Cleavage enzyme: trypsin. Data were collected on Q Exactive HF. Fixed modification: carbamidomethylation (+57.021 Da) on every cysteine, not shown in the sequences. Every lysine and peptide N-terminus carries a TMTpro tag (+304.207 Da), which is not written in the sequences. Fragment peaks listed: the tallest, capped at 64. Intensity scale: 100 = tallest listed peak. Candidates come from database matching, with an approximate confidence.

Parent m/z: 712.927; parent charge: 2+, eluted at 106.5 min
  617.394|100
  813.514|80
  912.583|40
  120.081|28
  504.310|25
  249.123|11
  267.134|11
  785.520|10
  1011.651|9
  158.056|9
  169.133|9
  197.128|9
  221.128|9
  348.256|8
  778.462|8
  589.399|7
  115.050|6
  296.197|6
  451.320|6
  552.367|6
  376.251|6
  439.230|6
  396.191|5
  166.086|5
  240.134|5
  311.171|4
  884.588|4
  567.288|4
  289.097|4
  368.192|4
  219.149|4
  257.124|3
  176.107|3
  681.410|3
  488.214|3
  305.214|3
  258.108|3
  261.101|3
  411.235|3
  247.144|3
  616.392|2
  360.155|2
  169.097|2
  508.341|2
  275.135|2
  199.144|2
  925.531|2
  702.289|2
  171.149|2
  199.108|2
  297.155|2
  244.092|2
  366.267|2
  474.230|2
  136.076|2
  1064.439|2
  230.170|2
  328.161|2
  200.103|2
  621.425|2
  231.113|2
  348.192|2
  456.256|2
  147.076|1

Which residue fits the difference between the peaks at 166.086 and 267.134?
The difference is 101.048, which corresponds to threonine (T), residue mass 101.048.

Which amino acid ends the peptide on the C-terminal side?
Phenylalanine, symbol F.

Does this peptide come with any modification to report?
Negative.

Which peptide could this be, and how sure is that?
AQLPVVVFTF (confidence 99%)

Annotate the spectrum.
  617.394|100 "b3"
  813.514|80 "b5"
  912.583|40 "b6"
  120.081|28 "Imm-F"
  504.310|25 "b2"
  249.123|11 "y2-H2O"
  267.134|11 "y2"
  785.520|10 "a5"
  1011.651|9 "b7"
  158.056|9 "?"
  169.133|9 "internal PV-CO"
  197.128|9 "internal PV"
  221.128|9 "?"
  348.256|8 "a1"
  778.462|8 "?"
  589.399|7 "a3"
  115.050|6 "?"
  296.197|6 "internal PVV"
  451.320|6 "?"
  552.367|6 "?"
  376.251|6 "b1"
  439.230|6 "?"
  396.191|5 "y3-H2O"
  166.086|5 "y1"
  240.134|5 "?"
  311.171|4 "?"
  884.588|4 "a6"
  567.288|4 "?"
  289.097|4 "?"
  368.192|4 "?"
  219.149|4 "internal VF-CO"
  257.124|3 "?"
  176.107|3 "?"
  681.410|3 "?"
  488.214|3 "?"
  305.214|3 "tag ion"
  258.108|3 "?"
  261.101|3 "?"
  411.235|3 "?"
  247.144|3 "internal VF"
  616.392|2 "?"
  360.155|2 "?"
  169.097|2 "?"
  508.341|2 "?"
  275.135|2 "?"
  199.144|2 "internal VV"
  925.531|2 "?"
  702.289|2 "?"
  171.149|2 "internal VV-CO"
  199.108|2 "?"
  297.155|2 "?"
  244.092|2 "?"
  366.267|2 "?"
  474.230|2 "?"
  136.076|2 "?"
  1064.439|2 "?"
  230.170|2 "?"
  328.161|2 "?"
  200.103|2 "?"
  621.425|2 "?"
  231.113|2 "?"
  348.192|2 "internal VFT"
  456.256|2 "?"
  147.076|1 "?"